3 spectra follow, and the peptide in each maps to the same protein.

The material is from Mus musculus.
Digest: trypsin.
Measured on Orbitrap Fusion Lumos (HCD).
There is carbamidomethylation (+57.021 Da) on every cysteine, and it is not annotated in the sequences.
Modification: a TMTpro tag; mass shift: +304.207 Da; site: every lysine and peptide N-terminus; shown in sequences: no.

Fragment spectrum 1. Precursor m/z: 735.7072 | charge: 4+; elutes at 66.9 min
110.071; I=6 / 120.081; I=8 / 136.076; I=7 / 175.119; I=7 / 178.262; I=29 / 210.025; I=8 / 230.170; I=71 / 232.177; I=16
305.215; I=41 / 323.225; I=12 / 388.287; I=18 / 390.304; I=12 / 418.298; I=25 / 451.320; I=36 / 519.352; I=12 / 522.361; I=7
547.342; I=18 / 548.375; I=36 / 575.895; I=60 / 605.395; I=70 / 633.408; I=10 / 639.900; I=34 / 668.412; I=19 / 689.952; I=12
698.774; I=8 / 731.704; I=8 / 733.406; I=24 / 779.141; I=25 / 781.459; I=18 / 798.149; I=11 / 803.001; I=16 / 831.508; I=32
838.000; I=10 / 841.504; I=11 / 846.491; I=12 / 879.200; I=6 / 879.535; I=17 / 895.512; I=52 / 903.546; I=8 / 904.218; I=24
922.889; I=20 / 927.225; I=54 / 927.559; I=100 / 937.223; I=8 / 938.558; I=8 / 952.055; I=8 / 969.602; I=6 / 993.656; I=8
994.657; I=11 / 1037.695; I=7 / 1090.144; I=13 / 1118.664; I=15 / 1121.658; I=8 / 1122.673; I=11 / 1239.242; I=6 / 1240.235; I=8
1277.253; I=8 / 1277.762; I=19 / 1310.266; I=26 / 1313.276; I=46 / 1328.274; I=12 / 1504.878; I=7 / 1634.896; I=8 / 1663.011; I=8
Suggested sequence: IEGELKGPELDLKGPK
Certainty: 99%
Alternative assignments: none close
Peak identities: 605.395 is y3; 575.895 is y5^2; 895.512 is b11^2; 305.215 is whole tag; 548.375 is y2; 451.320 is y1; 639.900 is b6^2; 831.508 is y10^2; 418.298 is b1; 779.141 is b13^3; 733.406 is b4; 668.412 is b7^2; 547.342 is b2; 781.459 is b9^2; 803.001 is y9^2; 390.304 is a1; 846.491 is b5; 689.952 is y7^2; 519.352 is y4^2; 841.504 is y15^3; 798.149 is b14^3; 633.408 is y6^2; 838.000 is b10^2; 698.774 is y11^3; 952.055 is b12^2; 1037.695 is y4

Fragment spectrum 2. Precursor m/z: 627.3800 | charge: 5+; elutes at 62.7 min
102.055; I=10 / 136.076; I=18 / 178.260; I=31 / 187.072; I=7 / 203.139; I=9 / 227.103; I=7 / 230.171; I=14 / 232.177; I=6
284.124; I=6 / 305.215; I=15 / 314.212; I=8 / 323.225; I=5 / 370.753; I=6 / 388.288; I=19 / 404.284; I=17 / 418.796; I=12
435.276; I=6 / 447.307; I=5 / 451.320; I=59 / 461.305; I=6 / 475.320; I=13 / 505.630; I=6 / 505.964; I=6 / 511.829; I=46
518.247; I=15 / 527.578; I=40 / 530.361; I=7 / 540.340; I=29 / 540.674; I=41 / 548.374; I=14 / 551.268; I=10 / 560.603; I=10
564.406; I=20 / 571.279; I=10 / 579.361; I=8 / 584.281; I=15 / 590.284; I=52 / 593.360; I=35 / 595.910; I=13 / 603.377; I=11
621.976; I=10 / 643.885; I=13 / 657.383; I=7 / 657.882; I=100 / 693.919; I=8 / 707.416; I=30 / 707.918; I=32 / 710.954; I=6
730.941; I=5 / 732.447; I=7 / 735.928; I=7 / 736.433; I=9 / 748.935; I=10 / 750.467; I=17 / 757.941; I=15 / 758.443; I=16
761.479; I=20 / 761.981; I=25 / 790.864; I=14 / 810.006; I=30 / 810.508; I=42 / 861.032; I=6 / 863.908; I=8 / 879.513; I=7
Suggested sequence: VKGEYEVTPPKLEGELK
Certainty: 99%
Alternative assignments: none close
Peak identities: 657.882 is b6^2; 451.320 is y1; 511.829 is b4^2; 810.508 is y9^2 isotope; 540.674 is y9^3 isotope; 593.360 is b5^2; 707.918 is b7^2 isotope; 810.006 is y9^2; 707.416 is b7^2; 540.340 is y9^3; 761.981 is y8^2 isotope; 761.479 is y8^2; 564.406 is y2; 136.076 is Y immonium; 404.284 is b1; 750.467 is y4; 758.443 is b8^2 isotope; 757.941 is b8^2; 305.215 is whole tag; 418.796 is b2^2; 748.935 is b8-H2O^2; 102.055 is E immonium; 187.072 is GE internal; 530.361 is PK internal; 879.513 is y5; 447.307 is b3^2

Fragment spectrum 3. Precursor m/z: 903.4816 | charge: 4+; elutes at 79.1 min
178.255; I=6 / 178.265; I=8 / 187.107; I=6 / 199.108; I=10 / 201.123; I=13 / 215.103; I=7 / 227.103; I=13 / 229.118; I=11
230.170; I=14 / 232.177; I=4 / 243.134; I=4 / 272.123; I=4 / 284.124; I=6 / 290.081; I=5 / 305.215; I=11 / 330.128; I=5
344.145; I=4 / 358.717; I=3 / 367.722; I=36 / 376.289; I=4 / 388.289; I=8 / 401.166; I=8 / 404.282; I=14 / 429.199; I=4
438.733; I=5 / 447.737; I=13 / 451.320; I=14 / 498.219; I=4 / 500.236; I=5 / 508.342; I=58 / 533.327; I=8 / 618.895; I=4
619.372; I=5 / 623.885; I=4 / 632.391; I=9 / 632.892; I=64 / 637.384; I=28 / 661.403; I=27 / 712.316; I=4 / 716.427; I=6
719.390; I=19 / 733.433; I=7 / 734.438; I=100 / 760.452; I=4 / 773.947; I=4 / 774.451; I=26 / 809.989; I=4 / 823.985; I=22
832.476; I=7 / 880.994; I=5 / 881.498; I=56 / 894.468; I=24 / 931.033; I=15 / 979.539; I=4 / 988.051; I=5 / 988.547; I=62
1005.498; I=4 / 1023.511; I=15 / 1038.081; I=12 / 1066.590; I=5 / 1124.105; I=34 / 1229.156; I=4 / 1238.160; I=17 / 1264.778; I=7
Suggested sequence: VEGELKGPEVDVDVGDIDIECPEGK
Certainty: 99%
Alternative assignments: none close
Peak identities: 734.438 is y4; 632.892 is b6^2; 988.547 is b13^2; 508.342 is y2; 881.498 is b11^2; 367.722 is y4^2; 1124.105 is b16^2; 637.384 is y3; 661.403 is b7^2; 774.451 is b9^2; 894.468 is y5; 823.985 is b10^2; 719.390 is b4; 1238.160 is b18^2; 931.033 is b12^2; 1023.511 is y6; 451.320 is y1; 404.282 is b1; 447.737 is y5^2; 201.123 is EV-CO internal; 227.103 is PE internal; 1038.081 is b14^2; 305.215 is whole tag; 229.118 is EV internal; 199.108 is PE-CO internal; 401.166 is GDID internal; 533.327 is b2; 215.103 is VD internal; 832.476 is b5; 1264.778 is b6; 716.427 is y4-H2O; 284.124 is GPE internal; 187.107 is VD-CO internal; 330.128 is DVD internal; 1066.590 is b15^2; 619.372 is y3-H2O; 290.081 is EC internal; 438.733 is y5-H2O^2; 272.123 is DVG internal; 1005.498 is y6-H2O; 243.134 is EL internal; 623.885 is b6-H2O^2; 376.289 is a1; 979.539 is b13-H2O^2; 429.199 is EGEL internal; 1229.156 is b18-H2O^2; 344.145 is EVD internal; 358.717 is y4-H2O^2

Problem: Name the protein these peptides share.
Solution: AHNAK nucleoprotein (Ahnak, E9Q616).